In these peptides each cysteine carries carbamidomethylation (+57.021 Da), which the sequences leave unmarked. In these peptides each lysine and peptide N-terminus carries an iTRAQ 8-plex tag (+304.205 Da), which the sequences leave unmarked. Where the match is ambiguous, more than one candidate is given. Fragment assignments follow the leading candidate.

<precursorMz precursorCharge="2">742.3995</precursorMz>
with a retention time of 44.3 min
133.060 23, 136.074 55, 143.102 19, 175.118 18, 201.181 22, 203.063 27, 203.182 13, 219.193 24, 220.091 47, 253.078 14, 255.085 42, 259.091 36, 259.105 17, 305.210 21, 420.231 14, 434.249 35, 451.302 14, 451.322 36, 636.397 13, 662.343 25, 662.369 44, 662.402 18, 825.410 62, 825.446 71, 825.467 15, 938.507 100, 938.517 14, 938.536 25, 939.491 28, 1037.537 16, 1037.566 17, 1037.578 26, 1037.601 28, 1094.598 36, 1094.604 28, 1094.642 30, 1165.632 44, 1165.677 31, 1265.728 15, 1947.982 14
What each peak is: 133.06: y1, 136.07: Imm-Y, 203.06: y2-NH3, 220.09: y2, 305.21: intact tag, 434.25: b1, 662.37: b3, 825.45: b4, 938.52: b5, 1037.58: b6, 1094.60: b7, 1165.63: b8
Rank 1: ELDYLVGAVSN [0.99]
Mods: only the fixed ones
Monoisotopic mass: 1482.7873 Da
Mass error: -1.9 ppm
Bonds covered: 9 of 10
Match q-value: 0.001
Observed mass: 1482.784 Da
Order not shown by the fragments: L2-D3

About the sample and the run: Species sampled: Arachis hypogaea. Sample conditions: run type: fraction series; material: shell; extract: high-pH reversed-phase peptide fraction; itraq channels: mixed treatment conditions. The digestion used trypsin. Run on TripleTOF 5600.